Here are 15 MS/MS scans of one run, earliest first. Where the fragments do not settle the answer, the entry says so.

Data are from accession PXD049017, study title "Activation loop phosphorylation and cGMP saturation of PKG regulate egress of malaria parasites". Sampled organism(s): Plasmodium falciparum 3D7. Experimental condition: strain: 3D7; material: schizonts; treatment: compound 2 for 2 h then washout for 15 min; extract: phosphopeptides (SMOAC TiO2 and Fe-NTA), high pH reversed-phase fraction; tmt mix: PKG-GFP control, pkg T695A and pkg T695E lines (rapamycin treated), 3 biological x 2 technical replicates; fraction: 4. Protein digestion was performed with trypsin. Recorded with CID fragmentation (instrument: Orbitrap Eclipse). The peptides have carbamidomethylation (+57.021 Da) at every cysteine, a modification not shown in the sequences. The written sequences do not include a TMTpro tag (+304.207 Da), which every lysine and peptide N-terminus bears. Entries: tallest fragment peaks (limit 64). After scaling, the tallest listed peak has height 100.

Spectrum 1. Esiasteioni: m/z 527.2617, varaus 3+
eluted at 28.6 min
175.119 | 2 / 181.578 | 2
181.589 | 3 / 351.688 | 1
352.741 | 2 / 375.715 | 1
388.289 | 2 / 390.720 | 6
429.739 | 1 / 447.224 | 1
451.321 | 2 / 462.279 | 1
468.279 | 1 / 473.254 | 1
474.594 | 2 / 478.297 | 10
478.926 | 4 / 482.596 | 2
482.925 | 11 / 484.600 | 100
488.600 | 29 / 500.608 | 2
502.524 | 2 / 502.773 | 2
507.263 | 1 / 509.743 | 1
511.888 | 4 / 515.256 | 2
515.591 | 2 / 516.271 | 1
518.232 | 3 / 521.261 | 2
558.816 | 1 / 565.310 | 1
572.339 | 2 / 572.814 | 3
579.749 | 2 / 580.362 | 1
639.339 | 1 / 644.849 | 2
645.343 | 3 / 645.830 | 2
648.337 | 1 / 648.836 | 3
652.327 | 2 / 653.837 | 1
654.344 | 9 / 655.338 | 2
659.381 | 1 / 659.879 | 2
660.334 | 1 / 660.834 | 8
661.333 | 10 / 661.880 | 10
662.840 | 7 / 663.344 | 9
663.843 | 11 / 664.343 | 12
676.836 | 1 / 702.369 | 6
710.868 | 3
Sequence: YS(+79.97)SRHNIYR [80%] / YSS(+79.97)RHNIYR [10%]
Same sequence; the site is what is uncertain.
Peak labels (top candidate): {"175.119": "y1", "351.688": "y5++", "390.720": "b4-H3PO4++", "429.739": "y6++", "468.279": "b1", "473.254": "y7++", "516.271": "b6-H3PO4++", "521.261": "precursor-H2O+++", "565.310": "y4", "572.814": "b7-H3PO4++", "654.344": "b8-H3PO4++", "702.369": "y5"}

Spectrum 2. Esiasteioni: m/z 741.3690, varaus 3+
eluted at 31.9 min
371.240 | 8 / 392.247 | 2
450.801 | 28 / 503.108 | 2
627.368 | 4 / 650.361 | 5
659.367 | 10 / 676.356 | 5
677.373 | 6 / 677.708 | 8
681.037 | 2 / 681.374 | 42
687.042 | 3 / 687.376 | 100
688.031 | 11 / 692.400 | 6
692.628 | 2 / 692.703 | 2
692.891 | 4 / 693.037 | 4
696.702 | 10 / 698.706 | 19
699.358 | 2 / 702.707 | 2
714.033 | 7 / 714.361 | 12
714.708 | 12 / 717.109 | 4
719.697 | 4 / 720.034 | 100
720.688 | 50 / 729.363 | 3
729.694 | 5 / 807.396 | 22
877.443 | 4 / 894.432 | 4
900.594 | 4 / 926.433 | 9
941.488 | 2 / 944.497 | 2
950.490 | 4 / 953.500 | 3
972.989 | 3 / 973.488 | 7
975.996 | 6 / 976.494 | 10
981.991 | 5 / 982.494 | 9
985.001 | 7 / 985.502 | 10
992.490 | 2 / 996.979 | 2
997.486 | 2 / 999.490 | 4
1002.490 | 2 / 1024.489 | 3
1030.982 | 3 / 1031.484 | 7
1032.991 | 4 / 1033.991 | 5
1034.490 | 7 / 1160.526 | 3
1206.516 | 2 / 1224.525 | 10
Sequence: SHYDM(+15.99)NSS(+79.97)PKPVR [80%] / SHYDM(+15.99)NS(+79.97)SPKPVR [10%]
Same sequence; the site is what is uncertain.
Peak labels (top candidate): {"371.240": "y3", "392.247": "b1", "450.801": "y5++", "659.367": "y9-H3PO4++", "720.034": "precursor-CH4SO+++", "807.396": "b4", "877.443": "b10-H3PO4++", "900.594": "y5", "926.433": "b10++", "1024.489": "b12++", "1224.525": "b8-H3PO4"}

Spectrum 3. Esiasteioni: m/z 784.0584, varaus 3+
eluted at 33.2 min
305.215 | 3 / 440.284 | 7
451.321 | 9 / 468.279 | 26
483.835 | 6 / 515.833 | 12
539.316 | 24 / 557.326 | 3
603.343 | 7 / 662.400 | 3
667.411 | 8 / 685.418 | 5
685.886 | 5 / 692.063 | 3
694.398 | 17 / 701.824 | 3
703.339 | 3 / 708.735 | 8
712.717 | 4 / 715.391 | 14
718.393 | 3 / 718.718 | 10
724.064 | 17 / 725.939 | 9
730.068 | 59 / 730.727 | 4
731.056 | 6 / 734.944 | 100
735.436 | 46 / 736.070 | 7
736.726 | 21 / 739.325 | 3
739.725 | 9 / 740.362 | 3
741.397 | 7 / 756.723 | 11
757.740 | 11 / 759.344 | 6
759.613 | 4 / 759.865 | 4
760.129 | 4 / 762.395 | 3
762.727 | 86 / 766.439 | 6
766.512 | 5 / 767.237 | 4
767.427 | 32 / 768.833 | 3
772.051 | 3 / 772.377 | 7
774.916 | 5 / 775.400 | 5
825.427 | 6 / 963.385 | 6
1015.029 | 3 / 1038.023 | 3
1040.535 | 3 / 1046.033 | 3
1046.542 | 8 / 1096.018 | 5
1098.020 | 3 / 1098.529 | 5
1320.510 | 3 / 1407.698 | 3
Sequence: NTT(+79.97)M(+15.99)DQNDM(+15.99)KK [55%] / NT(+79.97)TM(+15.99)DQNDM(+15.99)KK [35%]
Same sequence; the site is what is uncertain.
Peak labels (top candidate): {"305.215": "intact tag", "451.321": "y1", "483.835": "y3-CH4SO++", "515.833": "y3++", "603.343": "b3-H3PO4", "662.400": "y6-CH4SO++", "685.886": "y6-NH3++", "694.398": "y6++", "762.727": "precursor-CH4SO+++", "825.427": "y8++", "963.385": "b5", "1320.510": "b8"}

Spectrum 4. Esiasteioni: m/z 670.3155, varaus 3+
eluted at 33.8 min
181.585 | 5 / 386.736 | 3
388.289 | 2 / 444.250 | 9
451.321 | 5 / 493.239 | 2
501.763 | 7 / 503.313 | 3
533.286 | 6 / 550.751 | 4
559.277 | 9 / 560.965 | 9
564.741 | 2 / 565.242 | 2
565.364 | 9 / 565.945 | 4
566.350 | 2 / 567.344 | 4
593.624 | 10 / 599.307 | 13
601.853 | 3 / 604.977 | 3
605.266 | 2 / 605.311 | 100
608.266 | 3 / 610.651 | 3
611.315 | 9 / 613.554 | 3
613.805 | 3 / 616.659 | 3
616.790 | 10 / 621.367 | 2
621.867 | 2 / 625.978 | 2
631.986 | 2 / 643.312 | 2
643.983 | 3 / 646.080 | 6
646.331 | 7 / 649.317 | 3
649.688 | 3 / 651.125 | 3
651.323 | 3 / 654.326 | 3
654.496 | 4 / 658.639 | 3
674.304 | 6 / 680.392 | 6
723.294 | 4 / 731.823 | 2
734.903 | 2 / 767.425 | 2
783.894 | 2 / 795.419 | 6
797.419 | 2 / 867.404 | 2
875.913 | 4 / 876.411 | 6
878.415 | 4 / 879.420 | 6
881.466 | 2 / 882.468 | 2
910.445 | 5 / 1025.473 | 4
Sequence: M(+15.99)GTHS(+79.97)DVNSNDK [85%] / other [15%]
Peak labels: {"451.321": "y1", "564.741": "b7++", "565.242": "b7++ isotope", "566.350": "y2", "651.323": "y9-H3PO4++", "680.392": "y3", "767.425": "y4", "881.466": "y5", "882.468": "y5 isotope"}

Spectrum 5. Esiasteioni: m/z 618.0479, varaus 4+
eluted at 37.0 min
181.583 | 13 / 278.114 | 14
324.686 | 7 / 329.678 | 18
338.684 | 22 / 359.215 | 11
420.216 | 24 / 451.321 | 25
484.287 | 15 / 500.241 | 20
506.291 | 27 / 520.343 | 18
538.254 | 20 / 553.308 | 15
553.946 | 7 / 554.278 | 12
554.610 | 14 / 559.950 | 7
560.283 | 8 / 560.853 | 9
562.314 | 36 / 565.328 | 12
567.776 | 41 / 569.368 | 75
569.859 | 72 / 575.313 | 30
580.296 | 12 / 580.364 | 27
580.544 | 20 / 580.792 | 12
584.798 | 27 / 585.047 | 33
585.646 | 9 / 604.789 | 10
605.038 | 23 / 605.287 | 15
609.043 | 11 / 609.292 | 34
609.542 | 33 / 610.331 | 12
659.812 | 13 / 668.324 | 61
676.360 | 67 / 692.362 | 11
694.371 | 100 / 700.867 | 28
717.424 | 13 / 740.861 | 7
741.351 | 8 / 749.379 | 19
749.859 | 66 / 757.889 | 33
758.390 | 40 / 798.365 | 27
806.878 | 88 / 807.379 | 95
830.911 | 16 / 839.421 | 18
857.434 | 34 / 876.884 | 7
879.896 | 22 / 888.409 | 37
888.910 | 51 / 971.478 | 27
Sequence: SNSTYNYNS(+79.97)SHIHEK [60%] / SNSTYNYNSS(+79.97)HIHEK [35%]
Same sequence; the site is what is uncertain.
Peak labels (top candidate): {"278.114": "YN internal", "359.215": "y3++", "451.321": "y1", "484.287": "y5++", "500.241": "y9+++", "506.291": "b2", "538.254": "y10+++", "562.314": "y7-H3PO4++", "565.328": "a3", "575.313": "b3-H2O", "580.364": "y2", "659.812": "y8-NH3++", "668.324": "y8++", "676.360": "b4-H2O", "694.371": "b4", "700.867": "y9-H3PO4++", "717.424": "y3", "749.859": "y9++", "757.889": "y10-H3PO4++", "758.390": "y10-H3PO4++ isotope", "798.365": "y10-NH3++", "806.878": "y10++", "807.379": "y10++ isotope", "839.421": "b5-H2O", "857.434": "b5", "876.884": "b12++", "879.896": "y11-NH3++", "888.409": "y11++", "888.910": "y11++ isotope", "971.478": "b6"}

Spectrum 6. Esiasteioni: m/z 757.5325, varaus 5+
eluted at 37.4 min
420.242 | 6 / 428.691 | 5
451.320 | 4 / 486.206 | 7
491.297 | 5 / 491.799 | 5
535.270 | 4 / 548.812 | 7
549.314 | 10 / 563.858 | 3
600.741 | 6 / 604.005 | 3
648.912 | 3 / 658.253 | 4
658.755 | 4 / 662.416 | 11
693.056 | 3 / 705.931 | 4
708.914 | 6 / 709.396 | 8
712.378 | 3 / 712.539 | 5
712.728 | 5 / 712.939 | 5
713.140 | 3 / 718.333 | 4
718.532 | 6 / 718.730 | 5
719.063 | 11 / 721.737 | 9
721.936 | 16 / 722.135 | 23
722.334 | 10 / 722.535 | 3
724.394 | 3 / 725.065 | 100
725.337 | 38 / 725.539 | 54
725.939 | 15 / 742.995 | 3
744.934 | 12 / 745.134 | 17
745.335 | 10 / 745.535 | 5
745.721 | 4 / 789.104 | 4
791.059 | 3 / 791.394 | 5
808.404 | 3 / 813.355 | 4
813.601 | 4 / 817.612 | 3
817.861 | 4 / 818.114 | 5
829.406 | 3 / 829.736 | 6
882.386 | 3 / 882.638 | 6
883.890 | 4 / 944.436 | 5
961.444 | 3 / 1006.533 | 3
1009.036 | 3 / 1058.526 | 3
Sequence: DDS(+79.97)HDDNDDGDNM(+15.99)ENHM(+15.99)NGIENKK [90%]
Peak labels: {"420.242": "b1", "428.691": "b5-H3PO4++", "451.320": "y1", "486.206": "b6-H3PO4++", "535.270": "b2", "563.858": "y4++", "600.741": "b8-H3PO4++", "648.912": "y6++", "658.253": "b9-H3PO4++", "658.755": "b9-H3PO4++ isotope", "705.931": "y7++", "791.059": "y15+++", "791.394": "y15+++ isotope", "829.406": "y16+++", "829.736": "y16+++ isotope"}

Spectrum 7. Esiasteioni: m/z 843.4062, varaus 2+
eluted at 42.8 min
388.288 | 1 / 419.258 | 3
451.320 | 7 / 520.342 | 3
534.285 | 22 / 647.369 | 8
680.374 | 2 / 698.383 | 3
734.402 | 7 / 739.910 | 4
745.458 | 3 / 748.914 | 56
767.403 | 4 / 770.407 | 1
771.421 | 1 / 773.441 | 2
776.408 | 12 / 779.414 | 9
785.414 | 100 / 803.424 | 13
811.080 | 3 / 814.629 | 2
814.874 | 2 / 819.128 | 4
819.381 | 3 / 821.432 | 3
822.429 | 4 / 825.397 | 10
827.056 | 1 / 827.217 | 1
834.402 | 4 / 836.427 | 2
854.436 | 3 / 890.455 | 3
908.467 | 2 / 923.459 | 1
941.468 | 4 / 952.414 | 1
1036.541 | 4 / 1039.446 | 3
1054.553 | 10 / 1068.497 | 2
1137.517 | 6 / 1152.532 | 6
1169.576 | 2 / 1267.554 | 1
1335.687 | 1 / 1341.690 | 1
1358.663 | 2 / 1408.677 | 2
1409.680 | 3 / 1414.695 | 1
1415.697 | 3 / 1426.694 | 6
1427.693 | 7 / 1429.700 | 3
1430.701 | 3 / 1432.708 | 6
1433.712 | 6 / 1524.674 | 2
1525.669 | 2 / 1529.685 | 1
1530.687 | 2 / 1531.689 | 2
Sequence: NDLSSSCS(+79.97)K [98%]
Peak labels: {"419.258": "b1", "451.320": "y1", "520.342": "y2-H3PO4", "534.285": "b2", "647.369": "b3", "680.374": "y3-H3PO4", "734.402": "b4", "767.403": "y4-H3PO4", "803.424": "b5-H2O", "821.432": "b5", "834.402": "precursor-H2O++", "854.436": "y5-H3PO4", "890.455": "b6-H2O", "908.467": "b6", "941.468": "y6-H3PO4", "952.414": "y5", "1039.446": "y6", "1054.553": "y7-H3PO4", "1068.497": "b7", "1137.517": "b8-H3PO4", "1152.532": "y7", "1169.576": "y8-H3PO4", "1267.554": "y8"}

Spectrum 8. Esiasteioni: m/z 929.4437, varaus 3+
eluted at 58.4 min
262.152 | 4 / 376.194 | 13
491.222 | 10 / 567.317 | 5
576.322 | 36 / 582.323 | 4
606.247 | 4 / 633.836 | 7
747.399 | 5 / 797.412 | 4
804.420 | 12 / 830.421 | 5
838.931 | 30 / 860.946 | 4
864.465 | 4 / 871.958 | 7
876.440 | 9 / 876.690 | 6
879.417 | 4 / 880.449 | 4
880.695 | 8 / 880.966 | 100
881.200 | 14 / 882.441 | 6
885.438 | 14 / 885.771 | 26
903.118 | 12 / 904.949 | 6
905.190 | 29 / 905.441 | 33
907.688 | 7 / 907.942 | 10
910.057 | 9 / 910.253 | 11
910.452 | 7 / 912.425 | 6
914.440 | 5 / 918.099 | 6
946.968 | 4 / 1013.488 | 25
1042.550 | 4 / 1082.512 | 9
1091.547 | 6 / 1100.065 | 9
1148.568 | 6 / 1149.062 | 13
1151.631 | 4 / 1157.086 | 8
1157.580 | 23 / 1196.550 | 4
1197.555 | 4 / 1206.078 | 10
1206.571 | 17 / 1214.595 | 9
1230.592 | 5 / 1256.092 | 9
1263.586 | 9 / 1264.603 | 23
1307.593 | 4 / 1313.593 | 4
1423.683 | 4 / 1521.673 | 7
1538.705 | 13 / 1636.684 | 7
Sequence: YNTNTDS(+79.97)NNIDIKNDNSR [95%] / YNTNT(+79.97)DSNNIDIKNDNSR [5%]
Same sequence; the site is what is uncertain.
Peak labels (top candidate): {"262.152": "y2", "376.194": "y3", "491.222": "y4", "567.317": "y7-NH3++", "582.323": "b2", "797.412": "b4", "880.449": "b5-H2O", "1013.488": "b6", "1042.550": "b13-H3PO4++", "1082.512": "b7-H3PO4", "1091.547": "b13++", "1148.568": "b14++", "1149.062": "b14++ isotope", "1157.086": "b15-H3PO4++", "1196.550": "b8-H3PO4", "1197.555": "b15-NH3++", "1206.078": "b15++", "1206.571": "b15++ isotope", "1423.683": "b10-H3PO4", "1521.673": "b10", "1538.705": "b11-H3PO4", "1636.684": "b11"}

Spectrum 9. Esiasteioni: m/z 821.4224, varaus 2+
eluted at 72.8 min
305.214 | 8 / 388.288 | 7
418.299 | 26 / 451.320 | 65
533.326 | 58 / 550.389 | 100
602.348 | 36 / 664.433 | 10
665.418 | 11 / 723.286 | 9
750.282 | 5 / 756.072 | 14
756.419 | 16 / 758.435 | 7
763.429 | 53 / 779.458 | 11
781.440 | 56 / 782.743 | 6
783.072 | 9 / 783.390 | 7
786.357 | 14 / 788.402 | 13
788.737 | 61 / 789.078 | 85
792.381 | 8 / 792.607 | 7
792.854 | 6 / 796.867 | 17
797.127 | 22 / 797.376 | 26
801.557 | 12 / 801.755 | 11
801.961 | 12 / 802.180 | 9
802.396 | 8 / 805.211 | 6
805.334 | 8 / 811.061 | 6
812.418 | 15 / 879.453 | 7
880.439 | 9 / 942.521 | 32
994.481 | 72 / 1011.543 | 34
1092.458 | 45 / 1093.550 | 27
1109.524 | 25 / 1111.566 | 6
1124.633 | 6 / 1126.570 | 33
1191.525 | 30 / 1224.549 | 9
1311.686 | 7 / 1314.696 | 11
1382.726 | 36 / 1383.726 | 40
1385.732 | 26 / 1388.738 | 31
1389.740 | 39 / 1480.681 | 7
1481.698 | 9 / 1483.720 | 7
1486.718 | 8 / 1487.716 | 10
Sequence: IDS(+79.97)YNDVK [99%]
Peak labels: {"305.214": "intact tag", "418.299": "b1", "451.320": "y1", "533.326": "b2", "550.389": "y2", "602.348": "b3-H3PO4", "665.418": "y3", "779.458": "y4", "812.418": "precursor-H2O++", "879.453": "b5-H3PO4", "942.521": "y5", "994.481": "b6-H3PO4", "1011.543": "y6-H3PO4", "1092.458": "b6", "1093.550": "b7-H3PO4", "1109.524": "y6", "1126.570": "y7-H3PO4", "1191.525": "b7", "1224.549": "y7"}

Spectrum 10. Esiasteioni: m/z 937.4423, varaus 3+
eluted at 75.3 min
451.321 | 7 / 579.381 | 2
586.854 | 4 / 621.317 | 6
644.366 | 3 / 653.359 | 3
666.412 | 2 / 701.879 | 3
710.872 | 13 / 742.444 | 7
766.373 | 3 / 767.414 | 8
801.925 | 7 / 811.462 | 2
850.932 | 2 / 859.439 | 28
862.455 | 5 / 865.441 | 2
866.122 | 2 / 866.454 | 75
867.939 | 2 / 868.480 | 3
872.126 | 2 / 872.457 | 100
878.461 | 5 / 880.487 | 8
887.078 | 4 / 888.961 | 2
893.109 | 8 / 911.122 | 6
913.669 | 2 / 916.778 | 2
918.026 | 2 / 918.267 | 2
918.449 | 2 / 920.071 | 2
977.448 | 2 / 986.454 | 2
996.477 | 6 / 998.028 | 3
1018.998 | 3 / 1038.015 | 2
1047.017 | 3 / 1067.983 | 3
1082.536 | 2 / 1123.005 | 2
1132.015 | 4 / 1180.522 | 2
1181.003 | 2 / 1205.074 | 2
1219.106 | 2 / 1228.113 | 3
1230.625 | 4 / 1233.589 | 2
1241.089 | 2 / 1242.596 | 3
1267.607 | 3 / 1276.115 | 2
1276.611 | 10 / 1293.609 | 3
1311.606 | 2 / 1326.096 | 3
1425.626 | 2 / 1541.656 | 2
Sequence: NMSEVNFS(+79.97)DDDECKK [90%]
Peak labels: {"451.321": "y1", "586.854": "y4++", "644.366": "y5++", "701.879": "y6++", "766.373": "b4", "865.441": "b5", "1425.626": "b10-H3PO4"}

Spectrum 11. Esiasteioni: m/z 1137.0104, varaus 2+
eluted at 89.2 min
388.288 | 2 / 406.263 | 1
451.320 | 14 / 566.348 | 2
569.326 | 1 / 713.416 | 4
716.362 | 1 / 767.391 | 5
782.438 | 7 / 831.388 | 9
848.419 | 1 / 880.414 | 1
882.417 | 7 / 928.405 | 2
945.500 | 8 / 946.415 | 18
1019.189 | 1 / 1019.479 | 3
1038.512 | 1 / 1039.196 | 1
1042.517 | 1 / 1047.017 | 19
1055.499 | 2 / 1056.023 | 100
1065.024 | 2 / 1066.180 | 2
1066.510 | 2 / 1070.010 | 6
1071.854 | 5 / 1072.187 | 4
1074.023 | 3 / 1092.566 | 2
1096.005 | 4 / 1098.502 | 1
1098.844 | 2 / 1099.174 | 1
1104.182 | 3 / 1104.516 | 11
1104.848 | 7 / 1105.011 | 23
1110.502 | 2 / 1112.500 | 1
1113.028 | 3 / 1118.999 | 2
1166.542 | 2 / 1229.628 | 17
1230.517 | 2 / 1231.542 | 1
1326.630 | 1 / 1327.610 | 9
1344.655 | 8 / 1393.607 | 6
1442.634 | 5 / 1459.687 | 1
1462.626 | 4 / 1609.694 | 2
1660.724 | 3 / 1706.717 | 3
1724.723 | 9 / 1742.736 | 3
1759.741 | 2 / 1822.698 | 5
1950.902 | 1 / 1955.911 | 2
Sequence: TYM(+15.99)DDHFYS(+79.97)FDK [99%]
Peak labels: {"406.263": "b1", "451.320": "y1", "566.348": "y2", "569.326": "b2", "713.416": "y3", "716.362": "b3", "767.391": "b4-CH4SO", "782.438": "y4-H3PO4", "831.388": "b4", "880.414": "y4", "882.417": "b5-CH4SO", "928.405": "b5-H2O", "945.500": "y5-H3PO4", "946.415": "b5", "1019.479": "b6-CH4SO", "1092.566": "y6-H3PO4", "1105.011": "precursor-CH4SO++", "1166.542": "b7-CH4SO", "1229.628": "y7-H3PO4", "1327.610": "y7", "1344.655": "y8-H3PO4", "1393.607": "b8", "1442.634": "y8", "1459.687": "y9-H3PO4", "1462.626": "b9-H3PO4", "1609.694": "b10-H3PO4", "1724.723": "b11-H3PO4", "1822.698": "b11"}

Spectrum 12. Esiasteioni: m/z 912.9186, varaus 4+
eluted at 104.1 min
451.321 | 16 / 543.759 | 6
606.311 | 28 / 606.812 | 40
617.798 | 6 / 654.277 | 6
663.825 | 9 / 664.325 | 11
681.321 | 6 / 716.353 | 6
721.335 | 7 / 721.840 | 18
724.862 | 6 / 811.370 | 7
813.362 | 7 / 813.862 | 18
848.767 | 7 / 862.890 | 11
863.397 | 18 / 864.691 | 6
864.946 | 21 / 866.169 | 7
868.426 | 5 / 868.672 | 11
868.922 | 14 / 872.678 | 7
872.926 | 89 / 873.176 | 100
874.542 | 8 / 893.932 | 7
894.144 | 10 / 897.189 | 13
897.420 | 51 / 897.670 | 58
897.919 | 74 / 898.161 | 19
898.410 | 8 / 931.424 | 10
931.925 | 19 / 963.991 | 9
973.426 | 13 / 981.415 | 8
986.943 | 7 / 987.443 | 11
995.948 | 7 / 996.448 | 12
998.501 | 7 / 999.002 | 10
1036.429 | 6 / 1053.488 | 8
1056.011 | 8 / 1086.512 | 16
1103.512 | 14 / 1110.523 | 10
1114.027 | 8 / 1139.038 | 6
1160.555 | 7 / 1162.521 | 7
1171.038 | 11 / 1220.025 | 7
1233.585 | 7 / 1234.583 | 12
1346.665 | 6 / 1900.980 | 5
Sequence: M(+15.99)NDEYLFLTLEHVS(+79.97)DDDNRDTCNK [90%]
Peak labels: {"451.321": "y1", "606.311": "y7++", "606.812": "y7++ isotope", "663.825": "y8++", "664.325": "y8++ isotope", "681.321": "b3", "721.335": "y9++", "813.362": "y11-H3PO4++", "862.890": "y12-H3PO4++", "863.397": "y12-H3PO4++ isotope", "931.424": "y13-H3PO4++", "931.925": "y13-H3PO4++ isotope", "973.426": "b5", "995.948": "y14-H3PO4++", "996.448": "y14-H3PO4++ isotope", "1036.429": "y14-NH3++", "1086.512": "b6", "1233.585": "b7", "1346.665": "b8"}

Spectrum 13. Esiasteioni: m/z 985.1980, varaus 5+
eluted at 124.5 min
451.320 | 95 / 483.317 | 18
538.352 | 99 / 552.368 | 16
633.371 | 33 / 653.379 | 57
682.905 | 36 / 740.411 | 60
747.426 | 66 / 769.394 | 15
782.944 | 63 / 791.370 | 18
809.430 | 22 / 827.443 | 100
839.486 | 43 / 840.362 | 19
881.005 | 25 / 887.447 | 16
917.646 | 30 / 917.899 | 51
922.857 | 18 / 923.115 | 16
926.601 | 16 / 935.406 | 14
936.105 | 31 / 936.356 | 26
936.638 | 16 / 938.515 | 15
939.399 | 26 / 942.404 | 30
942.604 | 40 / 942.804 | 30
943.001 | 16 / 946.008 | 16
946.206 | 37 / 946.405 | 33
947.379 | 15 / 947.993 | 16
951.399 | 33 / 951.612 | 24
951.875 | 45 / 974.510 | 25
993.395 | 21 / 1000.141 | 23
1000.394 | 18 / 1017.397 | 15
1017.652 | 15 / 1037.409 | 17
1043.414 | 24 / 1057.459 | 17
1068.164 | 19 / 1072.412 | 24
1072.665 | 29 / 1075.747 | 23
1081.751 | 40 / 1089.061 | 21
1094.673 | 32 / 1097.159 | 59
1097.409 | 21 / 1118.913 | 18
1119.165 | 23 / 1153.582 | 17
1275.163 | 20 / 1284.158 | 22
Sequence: unidentified

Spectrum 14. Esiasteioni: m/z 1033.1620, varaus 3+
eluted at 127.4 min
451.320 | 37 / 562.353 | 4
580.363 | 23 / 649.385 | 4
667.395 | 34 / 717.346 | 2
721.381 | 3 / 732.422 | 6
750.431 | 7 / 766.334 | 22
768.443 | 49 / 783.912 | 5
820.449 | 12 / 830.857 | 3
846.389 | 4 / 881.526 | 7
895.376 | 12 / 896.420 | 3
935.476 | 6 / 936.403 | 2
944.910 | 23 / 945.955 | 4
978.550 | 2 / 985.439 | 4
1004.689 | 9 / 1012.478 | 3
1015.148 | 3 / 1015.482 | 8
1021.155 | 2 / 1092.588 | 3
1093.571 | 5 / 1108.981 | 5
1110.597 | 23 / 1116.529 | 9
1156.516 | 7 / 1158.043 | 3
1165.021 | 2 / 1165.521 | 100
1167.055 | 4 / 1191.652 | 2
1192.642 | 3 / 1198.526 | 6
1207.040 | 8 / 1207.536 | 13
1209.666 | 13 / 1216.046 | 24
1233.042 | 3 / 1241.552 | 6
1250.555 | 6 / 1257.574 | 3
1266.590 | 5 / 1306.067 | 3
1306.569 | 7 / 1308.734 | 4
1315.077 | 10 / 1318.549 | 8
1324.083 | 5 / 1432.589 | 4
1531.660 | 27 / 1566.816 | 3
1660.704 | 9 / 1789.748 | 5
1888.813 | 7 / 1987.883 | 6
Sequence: NSNTVDS(+79.97)SENVEEVVDNLTSEK [70%] / NSNTVDSS(+79.97)ENVEEVVDNLTSEK [30%]
Same sequence; the site is what is uncertain.
Peak labels (top candidate): {"451.320": "y1", "562.353": "y2-H2O", "580.363": "y2", "649.385": "y3-H2O", "667.395": "y3", "721.381": "b4", "750.431": "y4-H2O", "768.443": "y4", "783.912": "y11++", "820.449": "b5", "881.526": "y5", "935.476": "b6", "978.550": "y6-NH3", "1092.588": "y7-H2O", "1093.571": "y7-NH3", "1110.597": "y7", "1191.652": "y8-H2O", "1192.642": "y8-NH3", "1209.666": "y8", "1308.734": "y9", "1318.549": "b9", "1432.589": "b10", "1531.660": "b11", "1566.816": "y11", "1660.704": "b12", "1789.748": "b13", "1888.813": "b14", "1987.883": "b15"}

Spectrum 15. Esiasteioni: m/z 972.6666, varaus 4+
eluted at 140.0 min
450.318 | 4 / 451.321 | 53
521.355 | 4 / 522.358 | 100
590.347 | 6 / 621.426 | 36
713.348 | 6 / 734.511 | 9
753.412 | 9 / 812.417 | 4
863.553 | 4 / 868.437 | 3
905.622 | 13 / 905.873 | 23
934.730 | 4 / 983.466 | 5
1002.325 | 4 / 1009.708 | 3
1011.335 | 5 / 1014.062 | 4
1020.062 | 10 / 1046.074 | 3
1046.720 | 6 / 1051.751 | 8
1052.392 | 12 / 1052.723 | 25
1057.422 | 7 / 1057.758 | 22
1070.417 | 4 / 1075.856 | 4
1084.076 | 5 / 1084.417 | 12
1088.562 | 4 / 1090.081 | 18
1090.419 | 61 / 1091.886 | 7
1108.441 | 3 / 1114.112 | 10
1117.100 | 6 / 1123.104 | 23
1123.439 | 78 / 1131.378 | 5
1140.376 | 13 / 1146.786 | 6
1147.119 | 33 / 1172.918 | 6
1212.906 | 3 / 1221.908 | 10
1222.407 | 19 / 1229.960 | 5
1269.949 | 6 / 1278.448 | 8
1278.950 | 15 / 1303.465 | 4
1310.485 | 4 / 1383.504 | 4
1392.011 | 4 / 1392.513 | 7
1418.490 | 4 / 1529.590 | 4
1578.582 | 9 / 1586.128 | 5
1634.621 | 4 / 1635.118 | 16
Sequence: unknown